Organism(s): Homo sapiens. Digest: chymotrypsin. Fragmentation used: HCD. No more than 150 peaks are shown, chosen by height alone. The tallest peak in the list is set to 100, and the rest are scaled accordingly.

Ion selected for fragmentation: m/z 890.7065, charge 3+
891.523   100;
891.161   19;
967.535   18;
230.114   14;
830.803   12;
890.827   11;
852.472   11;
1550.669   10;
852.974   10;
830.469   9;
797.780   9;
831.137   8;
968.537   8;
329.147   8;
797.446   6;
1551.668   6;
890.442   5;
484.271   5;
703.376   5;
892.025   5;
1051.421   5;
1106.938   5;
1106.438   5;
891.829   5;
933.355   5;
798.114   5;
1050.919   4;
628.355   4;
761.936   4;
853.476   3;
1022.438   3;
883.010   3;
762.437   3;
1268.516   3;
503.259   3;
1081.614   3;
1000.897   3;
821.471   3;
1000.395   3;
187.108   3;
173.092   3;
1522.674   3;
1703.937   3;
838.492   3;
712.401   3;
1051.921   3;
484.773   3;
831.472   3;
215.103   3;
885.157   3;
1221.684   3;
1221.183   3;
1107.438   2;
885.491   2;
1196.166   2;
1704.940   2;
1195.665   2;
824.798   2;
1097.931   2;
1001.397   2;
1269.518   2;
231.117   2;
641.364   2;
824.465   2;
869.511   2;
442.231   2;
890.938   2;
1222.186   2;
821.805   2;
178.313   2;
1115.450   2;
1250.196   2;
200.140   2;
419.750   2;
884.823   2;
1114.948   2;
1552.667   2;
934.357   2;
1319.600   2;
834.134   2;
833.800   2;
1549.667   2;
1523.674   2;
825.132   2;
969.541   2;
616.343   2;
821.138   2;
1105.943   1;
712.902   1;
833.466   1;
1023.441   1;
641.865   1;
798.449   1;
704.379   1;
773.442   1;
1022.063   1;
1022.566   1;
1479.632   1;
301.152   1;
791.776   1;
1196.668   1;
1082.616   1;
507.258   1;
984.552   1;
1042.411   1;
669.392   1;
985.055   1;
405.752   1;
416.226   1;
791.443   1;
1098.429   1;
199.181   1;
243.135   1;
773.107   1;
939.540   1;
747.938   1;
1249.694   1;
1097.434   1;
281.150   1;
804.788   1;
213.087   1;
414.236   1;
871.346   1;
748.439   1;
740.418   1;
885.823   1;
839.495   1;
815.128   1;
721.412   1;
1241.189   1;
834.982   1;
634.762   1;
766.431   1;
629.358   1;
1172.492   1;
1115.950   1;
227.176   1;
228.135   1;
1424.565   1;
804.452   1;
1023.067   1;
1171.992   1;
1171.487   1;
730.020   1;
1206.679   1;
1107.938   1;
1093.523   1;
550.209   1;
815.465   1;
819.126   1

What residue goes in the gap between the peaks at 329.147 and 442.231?
Observed 113.084, residue mass 113.084, matched to leucine or isoleucine (L/I).

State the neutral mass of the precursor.
Multiplying (m/z − 1.00728) by 3 gives a neutral mass of 2669.098 Da.

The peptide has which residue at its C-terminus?
Residue: phenylalanine (F).

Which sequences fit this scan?
DVNIQTGSNAC[+57.0215]NQPTHPNGDC[+57.0215]SHF
Probability: 0.99
Other candidates: -

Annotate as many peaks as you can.
187.108 = a2, 215.103 = b2, 301.152 = a3, 329.147 = b3, 414.236 = a4, 442.231 = b4, 550.209 = y4, 634.762 = y11²⁺, 871.346 = y15²⁺, 933.355 = y8, 934.357 = y8 iso1, 1000.395 = y18²⁺, 1000.897 = y18²⁺ iso1, 1001.397 = y18²⁺ iso2, 1042.411 = y19-NH3²⁺, 1050.919 = y19²⁺, 1051.421 = y19²⁺ iso1, 1051.921 = y19²⁺ iso2, 1105.943 = y20-H2O²⁺, 1106.438 = y20-NH3²⁺, 1106.938 = y20-NH3²⁺ iso1, 1107.438 = y20-NH3²⁺ iso2, 1107.938 = y20-NH3²⁺ iso3, 1114.948 = y20²⁺, 1115.450 = y20²⁺ iso1, 1115.950 = y20²⁺ iso2, 1171.487 = y21²⁺, 1171.992 = y21²⁺ iso1, 1172.492 = y21²⁺ iso2, 1268.516 = y11, 1269.518 = y11 iso1

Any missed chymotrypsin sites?
No, none.

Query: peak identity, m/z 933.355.
The peak at m/z 933.355 belongs to y8, i.e. the last 8 residues (PNGDCSHF), charge 1+.

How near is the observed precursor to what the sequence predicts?
Calculated m/z 890.7067 implies an error of -0.2 ppm.

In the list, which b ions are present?
b2, b3 and b4.